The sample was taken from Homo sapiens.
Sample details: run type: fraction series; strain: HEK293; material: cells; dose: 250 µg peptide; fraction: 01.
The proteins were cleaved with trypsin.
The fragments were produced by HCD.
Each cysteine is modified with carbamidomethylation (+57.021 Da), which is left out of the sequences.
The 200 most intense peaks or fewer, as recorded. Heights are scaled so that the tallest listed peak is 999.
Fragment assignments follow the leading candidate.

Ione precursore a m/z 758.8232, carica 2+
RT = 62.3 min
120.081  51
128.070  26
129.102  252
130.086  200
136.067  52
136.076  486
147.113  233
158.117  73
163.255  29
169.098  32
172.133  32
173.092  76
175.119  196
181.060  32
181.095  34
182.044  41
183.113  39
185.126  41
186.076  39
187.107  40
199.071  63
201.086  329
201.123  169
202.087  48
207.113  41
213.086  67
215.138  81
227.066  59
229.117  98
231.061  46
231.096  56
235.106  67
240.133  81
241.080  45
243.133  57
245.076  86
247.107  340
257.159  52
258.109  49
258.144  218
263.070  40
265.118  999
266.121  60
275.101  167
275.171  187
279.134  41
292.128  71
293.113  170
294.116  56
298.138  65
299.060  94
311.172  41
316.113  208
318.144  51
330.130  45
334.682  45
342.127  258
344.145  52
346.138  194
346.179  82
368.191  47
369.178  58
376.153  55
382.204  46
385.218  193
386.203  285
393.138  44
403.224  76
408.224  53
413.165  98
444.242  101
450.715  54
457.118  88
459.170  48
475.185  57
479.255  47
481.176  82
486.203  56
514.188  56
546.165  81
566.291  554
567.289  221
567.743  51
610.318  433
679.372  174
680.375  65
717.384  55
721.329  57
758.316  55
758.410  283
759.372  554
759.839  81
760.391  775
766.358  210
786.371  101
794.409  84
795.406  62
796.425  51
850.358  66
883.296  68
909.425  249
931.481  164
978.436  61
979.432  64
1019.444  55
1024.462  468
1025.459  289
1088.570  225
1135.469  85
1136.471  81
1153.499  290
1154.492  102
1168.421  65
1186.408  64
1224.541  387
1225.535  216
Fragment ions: 129.102: y(1)-H2O, 130.086: y(1)-NH3, 136.076: imm Y, 147.113: y(1), 173.092: internal-AE-CO, 201.086: internal-AE, 201.123: internal-N[+0.9840]I-CO, 202.087: internal-AE 13C, 207.113: internal-YA-CO, 227.066: internal-ED-H2O, 229.117: internal-N[+0.9840]I, 231.061: internal-DD, 235.106: internal-YA, 245.076: internal-ED, 257.159: y(2)-H2O, 258.144: y(2)-NH3, 265.118: a(2), 266.121: a(2) 13C, 275.101: b(2)-H2O, 275.171: y(2), 292.128: internal-YQ, 293.113: b(2), 294.116: b(2) 13C, 316.113: internal-AED, 344.145: internal-DN[+0.9840]I, 346.138: b(3)-H2O, 385.218: y(3)-H2O, 386.203: y(3)-NH3, 403.224: y(3), 459.170: internal-DDN[+0.9840]I, 475.185: b(4)-H2O, 566.291: y(4), 679.372: y(5), 680.375: y(5) 13C, 794.409: y(6), 795.406: y(6) 13C, 909.425: y(7), 1024.462: y(8), 1025.459: y(8) 13C, 1135.469: y(9)-H2O, 1136.471: y(9)-H2O 13C, 1153.499: y(9), 1154.492: y(9) 13C, 1224.541: y(10), 1225.535: y(10) 13C
Matches: {"EYAEDDN[+0.9840]IYQQK": 0.99}
Modifications: deamidation on N7; Chemical formula: C65H93N15O27; Mass error: -3.1 ppm; From protein: Ubiquitin thioesterase OTUB1 (OTUB1, Q96FW1); Order not shown by the fragments: E1-Y2